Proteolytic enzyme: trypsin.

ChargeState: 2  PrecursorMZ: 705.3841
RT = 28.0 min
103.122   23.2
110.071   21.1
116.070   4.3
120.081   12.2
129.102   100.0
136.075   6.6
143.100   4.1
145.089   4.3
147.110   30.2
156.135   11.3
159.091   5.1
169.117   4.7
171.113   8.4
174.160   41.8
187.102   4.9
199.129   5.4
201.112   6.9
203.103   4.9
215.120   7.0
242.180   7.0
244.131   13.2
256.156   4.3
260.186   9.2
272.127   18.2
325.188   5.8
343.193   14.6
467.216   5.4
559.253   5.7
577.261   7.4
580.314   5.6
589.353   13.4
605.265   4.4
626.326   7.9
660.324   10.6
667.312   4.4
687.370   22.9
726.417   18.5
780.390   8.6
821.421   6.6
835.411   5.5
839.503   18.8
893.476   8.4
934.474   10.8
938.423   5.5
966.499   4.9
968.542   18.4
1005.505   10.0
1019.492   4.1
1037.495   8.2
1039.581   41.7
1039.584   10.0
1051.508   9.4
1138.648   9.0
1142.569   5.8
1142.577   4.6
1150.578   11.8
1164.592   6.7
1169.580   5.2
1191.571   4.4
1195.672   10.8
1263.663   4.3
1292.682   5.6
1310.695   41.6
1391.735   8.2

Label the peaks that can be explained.
immonium H (110.07), y1-18 (129.10), y1 (147.11), a3 (244.13), b3 (272.13), y5 (589.35), y6 (726.42), b8 (821.42), y7 (839.50), y8 (968.54), b10-18 (1019.49), b10 (1037.50), y9 (1039.58), y10 (1138.65), b11 (1150.58), y11 (1195.67), b12 (1263.66), y12-18 (1292.68), y12 (1310.70)

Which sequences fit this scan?
VN(+0.98)GVAELHSELIK [near certain, 98%]

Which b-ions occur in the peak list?
b3, b8, b10, b11 and b12.

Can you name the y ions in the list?
y1, y5, y6, y7, y8, y9, y10, y11 and y12.

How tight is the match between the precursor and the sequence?
A theoretical m/z of 705.3854 puts the error at -1.8 ppm.

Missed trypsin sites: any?
No, none.